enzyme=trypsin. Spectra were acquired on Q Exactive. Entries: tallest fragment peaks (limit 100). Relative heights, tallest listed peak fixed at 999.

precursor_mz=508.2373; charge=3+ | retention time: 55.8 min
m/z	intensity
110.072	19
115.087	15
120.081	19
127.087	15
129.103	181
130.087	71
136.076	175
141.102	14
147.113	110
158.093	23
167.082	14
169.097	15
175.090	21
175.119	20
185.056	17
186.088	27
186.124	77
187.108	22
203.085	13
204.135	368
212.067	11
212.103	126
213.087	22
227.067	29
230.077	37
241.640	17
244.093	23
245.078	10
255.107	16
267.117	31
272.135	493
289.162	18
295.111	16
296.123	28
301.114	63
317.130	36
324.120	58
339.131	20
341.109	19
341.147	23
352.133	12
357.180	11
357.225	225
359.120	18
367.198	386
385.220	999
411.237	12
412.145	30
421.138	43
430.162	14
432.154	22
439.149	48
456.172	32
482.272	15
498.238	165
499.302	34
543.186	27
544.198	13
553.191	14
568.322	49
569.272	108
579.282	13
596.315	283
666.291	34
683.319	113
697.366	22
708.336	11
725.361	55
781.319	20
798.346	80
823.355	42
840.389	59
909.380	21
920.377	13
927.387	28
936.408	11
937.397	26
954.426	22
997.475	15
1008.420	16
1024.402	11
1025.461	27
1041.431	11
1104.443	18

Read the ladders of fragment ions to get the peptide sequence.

The neutral mass calculated from the precursor m/z 508.2373 and charge 3+ is 1521.690 Da.

y ions in order from the C-terminus, measured from water plus a proton (19.018):
y1 147.113: +128.095 = K
y2 204.135: +57.022 = G
y3 367.198: +163.063 = Y
y4 498.238: +131.040 = M
y5 569.272: +71.034 = A
y6 683.319: +114.047 = N
y7 798.346: +115.027 = D
y8 927.387: +129.041 = E
y9 1041.431: +114.044 = N
Subtracting the last y ion from MH+: 481.27 = a stretch of undetermined residues

For the b series, read from the N-terminus and start from a proton (1.007):
b2 272.135: +271.128 = a gap that could be D + R
b3 385.220: +113.085 = L/I
b4 482.272: +97.052 = P
b5 596.315: +114.043 = N
b6 725.361: +129.046 = E
b7 840.389: +115.028 = D
b8 954.426: +114.037 = N
b9 1025.461: +71.035 = A

The steps fix [271.128]LPNEDNAMYGK, where a mass stands for residues that they leave open. L stands for leucine or isoleucine, which have the same mass.

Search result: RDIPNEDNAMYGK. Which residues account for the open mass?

271.128 = RD (calculated 271.128)
The peptide's calculated mass is 1521.688 Da.

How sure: confident
Fragment annotation: 385.220 b3; 272.135 b2; 367.198 y3; 204.135 y2; 596.315 b5; 357.225 a3; 129.103 y1-H2O; 136.076 Imm-Y; 498.238 y4; 212.103 internal PN; 683.319 y6; 147.113 y1; 569.272 y5; 798.346 y7; 186.124 y2-H2O; 130.087 y1-NH3; 301.114 internal DNA; 840.389 b7; 725.361 b6; 568.322 a5; 823.355 b7-NH3; 230.077 internal DN; 317.130 internal NAM; 666.291 y6-NH3; 456.172 internal PNED; 267.117 internal MY-CO; 227.067 internal ED-H2O; 927.387 y8; 1025.461 b9; 186.088 internal NA; 937.397 b8-NH3; 158.093 internal NA-CO; 341.147 internal PNE; 244.093 internal NE; 954.426 b8; 697.366 a6; 187.108 y2-NH3; 432.154 internal DNAM; 175.090 internal AM-CO; 909.380 y8-H2O; 781.319 y7-NH3; 341.109 internal NED-H2O; 359.120 internal NED; 241.640 b4++; 255.107 b2-NH3; 295.111 internal MY; 482.272 b4; 997.475 a9; 203.085 internal AM; 352.133 internal MYG; 1041.431 y9; 1024.402 y9-NH3; 708.336 b6-NH3; 245.078 internal ED